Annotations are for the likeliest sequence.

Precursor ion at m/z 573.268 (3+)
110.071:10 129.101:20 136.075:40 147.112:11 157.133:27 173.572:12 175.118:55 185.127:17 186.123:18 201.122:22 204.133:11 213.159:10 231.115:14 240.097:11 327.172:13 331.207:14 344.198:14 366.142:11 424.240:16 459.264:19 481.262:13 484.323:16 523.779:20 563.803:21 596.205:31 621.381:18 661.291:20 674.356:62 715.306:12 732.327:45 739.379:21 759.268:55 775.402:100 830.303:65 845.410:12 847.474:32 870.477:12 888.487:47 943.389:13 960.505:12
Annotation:
175.118	y1 +R
331.207	y3 +GV
459.264	y4 +Q
674.356	y6 +TN
775.402	y7 +T
888.487	y8 +L
186.123	b2 +KG
596.205	b5 +S(+79.97)EN
759.268	b6 +Y
830.303	b7 +A
943.389	b8 +L
870.477	y8-H2O
661.291	b6-H3PO4
732.327	b7-H3PO4
845.410	b8-H3PO4
157.133	internal-AL-CO
185.127	internal-AL
136.075	Y immonium
Likeliest peptide: KGS(+79.97)ENYALTTNQGVR
Confidence: 0.99
Mods: phosphorylation on S3; Intensity explained: 66%; Order taken from the database: K1-G2, S3-N5, T10-N11, G13-V14

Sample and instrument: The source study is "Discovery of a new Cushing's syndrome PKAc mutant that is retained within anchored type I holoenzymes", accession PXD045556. The study covers Escherichia coli and Homo sapiens. Conditions of this sample: material: purified recombinant PKA catalytic subunit; genotype: PKAc W196G; method: nano-LC C18, Orbitrap Fusion, HCD DDA.